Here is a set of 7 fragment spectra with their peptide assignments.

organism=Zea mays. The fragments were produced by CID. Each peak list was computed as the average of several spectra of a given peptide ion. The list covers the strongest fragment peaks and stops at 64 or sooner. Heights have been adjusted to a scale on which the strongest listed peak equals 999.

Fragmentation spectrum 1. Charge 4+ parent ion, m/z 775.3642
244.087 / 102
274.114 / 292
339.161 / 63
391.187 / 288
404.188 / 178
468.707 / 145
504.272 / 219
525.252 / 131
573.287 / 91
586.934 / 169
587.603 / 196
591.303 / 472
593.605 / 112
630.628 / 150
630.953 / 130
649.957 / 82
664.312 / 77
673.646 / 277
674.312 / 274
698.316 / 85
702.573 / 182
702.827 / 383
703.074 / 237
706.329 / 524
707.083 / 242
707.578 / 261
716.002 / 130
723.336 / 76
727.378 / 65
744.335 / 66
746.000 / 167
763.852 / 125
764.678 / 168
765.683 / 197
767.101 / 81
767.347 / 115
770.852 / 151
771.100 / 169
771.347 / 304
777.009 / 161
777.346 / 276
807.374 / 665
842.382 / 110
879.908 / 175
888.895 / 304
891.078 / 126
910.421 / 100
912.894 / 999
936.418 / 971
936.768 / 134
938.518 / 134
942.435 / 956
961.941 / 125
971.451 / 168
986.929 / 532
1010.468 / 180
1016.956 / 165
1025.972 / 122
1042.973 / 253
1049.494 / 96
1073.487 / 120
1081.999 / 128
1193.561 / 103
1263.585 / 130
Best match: WSPGFPAQIHNNHNFSAGSIETDSLSER
How sure: probable
Could also be: none in contention
Ions assigned:
274.114 → b2
391.187 → y3
404.188 → y7^2+
468.707 → y8^2+
504.272 → y4
525.252 → y9^2+
573.287 → y5-18
591.303 → y5
706.329 → y6
707.083 → y26^4+
764.678 → b21^3+
770.852 → parent-18^4+
771.100 → parent-17^4+
771.347 → parent-17^4+ iso1
807.374 → y7
891.078 → y24^3+
936.418 → y8
942.435 → y26^3+
971.451 → y27^3+
1016.956 → b19-17^2+
1049.494 → y9
1073.487 → b20-17^2+
1081.999 → b20^2+
1193.561 → y11

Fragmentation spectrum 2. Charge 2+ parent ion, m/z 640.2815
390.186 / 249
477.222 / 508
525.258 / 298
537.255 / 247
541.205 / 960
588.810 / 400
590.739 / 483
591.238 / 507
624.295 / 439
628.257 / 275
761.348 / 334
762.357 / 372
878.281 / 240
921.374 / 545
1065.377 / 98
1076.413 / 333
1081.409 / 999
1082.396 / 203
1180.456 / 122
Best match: VVC[Carbamidomethyl]C[Carbamidomethyl]HFSADGK
How sure: confident
Could also be: none in contention
Ions assigned:
390.186 → y4
477.222 → y5
541.205 → y9^2+
590.739 → y10^2+
591.238 → y10^2+ iso1
624.295 → y6
761.348 → y7
921.374 → y8
1076.413 → b9
1081.409 → y9
1082.396 → y9 iso1
1180.456 → y10

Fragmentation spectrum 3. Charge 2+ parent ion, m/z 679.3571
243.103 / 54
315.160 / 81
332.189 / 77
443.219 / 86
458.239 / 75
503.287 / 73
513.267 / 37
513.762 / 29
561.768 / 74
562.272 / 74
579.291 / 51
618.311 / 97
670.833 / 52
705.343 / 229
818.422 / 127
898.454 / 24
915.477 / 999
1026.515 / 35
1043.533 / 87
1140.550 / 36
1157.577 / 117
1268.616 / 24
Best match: TVNQPLSDTINR
How sure: confident
Could also be: none in contention
Ions assigned:
243.103 → int(NQ)
315.160 → b3
443.219 → b4
458.239 → y8^2+
503.287 → y4
513.267 → y9-18^2+
513.762 → y9-17^2+
579.291 → y10^2+
618.311 → y5
670.833 → parent-17^2+
705.343 → y6
818.422 → y7
898.454 → y8-17
915.477 → y8
1026.515 → y9-17
1043.533 → y9
1140.550 → y10-17
1157.577 → y10

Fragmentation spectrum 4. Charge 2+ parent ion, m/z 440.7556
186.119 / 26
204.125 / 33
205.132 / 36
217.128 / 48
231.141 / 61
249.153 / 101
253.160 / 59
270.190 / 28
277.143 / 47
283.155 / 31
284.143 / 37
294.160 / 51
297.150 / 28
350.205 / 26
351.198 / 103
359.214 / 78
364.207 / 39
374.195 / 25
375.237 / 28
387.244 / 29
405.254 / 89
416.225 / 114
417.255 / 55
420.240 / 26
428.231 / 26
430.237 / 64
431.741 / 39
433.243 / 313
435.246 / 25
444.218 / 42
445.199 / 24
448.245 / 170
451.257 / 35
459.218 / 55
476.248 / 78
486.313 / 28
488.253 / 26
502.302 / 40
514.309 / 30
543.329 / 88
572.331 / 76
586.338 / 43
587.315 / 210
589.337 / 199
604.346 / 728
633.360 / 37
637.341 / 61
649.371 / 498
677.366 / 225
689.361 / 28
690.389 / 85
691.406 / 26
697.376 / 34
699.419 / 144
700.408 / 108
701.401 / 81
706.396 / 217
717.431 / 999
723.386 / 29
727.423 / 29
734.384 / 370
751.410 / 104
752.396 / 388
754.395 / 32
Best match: YLRPFGK
How sure: confident
Could also be: none in contention
Ions assigned:
186.119 → y2-18
204.125 → y2
249.153 → a2
270.190 → int(LR)
277.143 → b2
294.160 → y5-17^2+
351.198 → y3
359.214 → y6^2+
405.254 → a3
416.225 → b3-17
430.237 → y4-18
431.741 → parent-18^2+
433.243 → b3
448.245 → y4
514.309 → int(LRPF)
587.315 → y5-17
604.346 → y5
649.371 → a5
677.366 → b5
700.408 → y6-17
701.401 → y6-17 iso1
706.396 → a6
717.431 → y6
734.384 → b6

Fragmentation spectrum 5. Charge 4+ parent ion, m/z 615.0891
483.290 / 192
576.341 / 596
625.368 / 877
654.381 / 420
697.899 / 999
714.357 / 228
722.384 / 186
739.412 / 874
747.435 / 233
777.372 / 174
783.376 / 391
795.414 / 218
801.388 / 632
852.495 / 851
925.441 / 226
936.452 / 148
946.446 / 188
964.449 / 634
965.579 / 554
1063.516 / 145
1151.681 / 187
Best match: VKEDLESYVSGVSVIINPQKPR
How sure: probable
Could also be: none in contention
Ions assigned:
483.290 → y8^2+
576.341 → y10^2+
625.368 → y5
654.381 → y12^2+
697.899 → y13^2+
714.357 → b6
722.384 → y6-17
739.412 → y6
747.435 → y14^2+
783.376 → b7-18
801.388 → b7
852.495 → y7
936.452 → a8
946.446 → b8-18
964.449 → b8
965.579 → y8
1063.516 → b9
1151.681 → y10

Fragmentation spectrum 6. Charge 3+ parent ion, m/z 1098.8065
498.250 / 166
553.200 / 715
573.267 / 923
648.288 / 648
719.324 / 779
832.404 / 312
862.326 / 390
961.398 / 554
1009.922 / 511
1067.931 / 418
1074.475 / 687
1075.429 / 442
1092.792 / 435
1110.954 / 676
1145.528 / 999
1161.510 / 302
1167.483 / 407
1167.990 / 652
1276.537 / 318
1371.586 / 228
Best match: YTQC[Carbamidomethyl]PPDVISDPLDDC[Carbamidomethyl]DGTPSEIADETQR
How sure: probable
Could also be: none in contention
Ions assigned:
498.250 → int(PSEIA)
553.200 → b4
573.267 → y10^2+
648.288 → y5
719.324 → y6
832.404 → y7
862.326 → b7
961.398 → b8
1009.922 → y18^2+
1074.475 → b9
1092.792 → parent-18^3+
1110.954 → y20^2+
1145.528 → y10
1161.510 → b10
1167.483 → y21^2+
1167.990 → y21^2+ iso1
1276.537 → b11
1371.586 → y25^2+

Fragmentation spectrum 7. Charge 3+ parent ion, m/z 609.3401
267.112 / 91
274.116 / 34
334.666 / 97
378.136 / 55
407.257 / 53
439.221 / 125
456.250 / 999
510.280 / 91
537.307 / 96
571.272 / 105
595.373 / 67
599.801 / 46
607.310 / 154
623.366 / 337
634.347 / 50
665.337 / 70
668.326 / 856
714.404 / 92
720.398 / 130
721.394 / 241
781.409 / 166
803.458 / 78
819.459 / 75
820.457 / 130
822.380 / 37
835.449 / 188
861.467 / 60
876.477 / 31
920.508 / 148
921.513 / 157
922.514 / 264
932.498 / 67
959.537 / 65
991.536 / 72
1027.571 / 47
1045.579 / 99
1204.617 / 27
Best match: VAEPLLPDPLLPDPPSR
How sure: confident
Could also be: none in contention
Ions assigned:
334.666 → y6^2+
439.221 → y4-17
456.250 → y4
510.280 → b5
571.272 → y5
595.373 → a6
623.366 → b6
668.326 → y6
781.409 → y7
835.449 → b8
876.477 → y8-18
932.498 → b9
991.536 → y9
1027.571 → b10-18
1045.579 → b10